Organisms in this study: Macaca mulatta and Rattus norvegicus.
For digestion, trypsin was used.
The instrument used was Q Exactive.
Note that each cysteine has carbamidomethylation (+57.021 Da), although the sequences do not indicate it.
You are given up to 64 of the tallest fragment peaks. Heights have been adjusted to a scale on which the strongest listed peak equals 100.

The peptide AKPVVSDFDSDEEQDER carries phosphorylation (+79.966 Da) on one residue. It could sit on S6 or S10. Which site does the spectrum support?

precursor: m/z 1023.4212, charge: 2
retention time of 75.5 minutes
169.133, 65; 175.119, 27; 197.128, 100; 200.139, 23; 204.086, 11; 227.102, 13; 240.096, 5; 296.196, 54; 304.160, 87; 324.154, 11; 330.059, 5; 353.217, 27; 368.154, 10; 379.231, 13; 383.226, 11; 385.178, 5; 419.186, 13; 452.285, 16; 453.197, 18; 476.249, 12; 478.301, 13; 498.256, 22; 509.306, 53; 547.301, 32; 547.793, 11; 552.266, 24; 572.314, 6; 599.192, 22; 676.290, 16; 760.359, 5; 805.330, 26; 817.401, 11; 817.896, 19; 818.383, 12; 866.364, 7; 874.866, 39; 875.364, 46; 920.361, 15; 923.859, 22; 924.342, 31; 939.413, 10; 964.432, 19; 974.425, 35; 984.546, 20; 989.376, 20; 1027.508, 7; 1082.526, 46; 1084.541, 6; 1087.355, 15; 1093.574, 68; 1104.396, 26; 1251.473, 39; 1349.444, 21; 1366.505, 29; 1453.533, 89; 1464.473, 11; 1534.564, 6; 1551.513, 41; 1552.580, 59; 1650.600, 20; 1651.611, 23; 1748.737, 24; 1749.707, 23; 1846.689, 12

The ions y8 at 1087.355, y10 at 1349.444 and y11 at 1464.473 fit S10 and not S6. The residue carrying it is S10: AKPVVSDFDS[Phospho]DEEQDER.

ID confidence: 0.99
Fragment ions: 169.133 = int PV-CO | 175.119 = y1 | 197.128 = int PV | 200.139 = b2 | 296.196 = int PVV | 304.160 = y2 | 379.231 = b4-NH3 | 383.226 = int PVVS | 419.186 = y3 | 478.301 = b5-NH3 | 498.256 = int PVVSD | 676.290 = y5 | 805.330 = y6 | 874.866 = y15-H3PO4²⁺ | 875.364 = y15-H3PO4²⁺ isotope | 920.361 = y7 | 923.859 = y15²⁺ | 974.425 = parent-H3PO4²⁺ | 989.376 = y8-H3PO4 | 1087.355 = y8 | 1104.396 = y9-H3PO4 | 1251.473 = y10-H3PO4 | 1349.444 = y10 | 1366.505 = y11-H3PO4 | 1453.533 = y12-H3PO4 | 1464.473 = y11 | 1551.513 = y12 | 1552.580 = y13-H3PO4 | 1650.600 = y13 | 1651.611 = y13 isotope | 1748.737 = y15-H3PO4 | 1846.689 = y15